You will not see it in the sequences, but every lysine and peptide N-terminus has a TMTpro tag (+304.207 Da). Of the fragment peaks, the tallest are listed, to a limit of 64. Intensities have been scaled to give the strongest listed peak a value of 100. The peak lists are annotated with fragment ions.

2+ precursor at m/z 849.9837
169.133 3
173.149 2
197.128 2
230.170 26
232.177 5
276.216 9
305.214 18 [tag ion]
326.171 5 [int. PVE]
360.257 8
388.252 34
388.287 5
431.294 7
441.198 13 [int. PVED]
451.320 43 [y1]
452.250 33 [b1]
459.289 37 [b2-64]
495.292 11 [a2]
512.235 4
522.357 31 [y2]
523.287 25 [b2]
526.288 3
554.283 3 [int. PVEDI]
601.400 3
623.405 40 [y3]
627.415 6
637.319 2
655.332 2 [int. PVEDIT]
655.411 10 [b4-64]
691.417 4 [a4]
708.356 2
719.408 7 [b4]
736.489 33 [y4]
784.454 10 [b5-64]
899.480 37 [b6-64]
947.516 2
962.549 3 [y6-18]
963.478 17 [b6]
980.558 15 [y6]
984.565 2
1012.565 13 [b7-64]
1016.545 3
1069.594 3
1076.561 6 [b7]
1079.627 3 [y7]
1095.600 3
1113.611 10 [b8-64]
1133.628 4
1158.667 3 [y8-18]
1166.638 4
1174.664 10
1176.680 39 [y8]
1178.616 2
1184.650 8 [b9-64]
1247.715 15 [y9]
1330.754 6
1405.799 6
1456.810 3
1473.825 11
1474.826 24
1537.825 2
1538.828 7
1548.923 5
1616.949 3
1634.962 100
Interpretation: M[Oxidation]APVEDITAK (0.99)
PTMs: oxidation on M1
Precursor mass error: +0.6 ppm
Intensity explained: 61%
Bonds covered: 8 of 9
Neutral mass: 1697.953 Da

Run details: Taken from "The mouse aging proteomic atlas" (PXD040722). Organism(s): Mus musculus. The protease used was trypsin. MS/MS acquired on Orbitrap Fusion Lumos.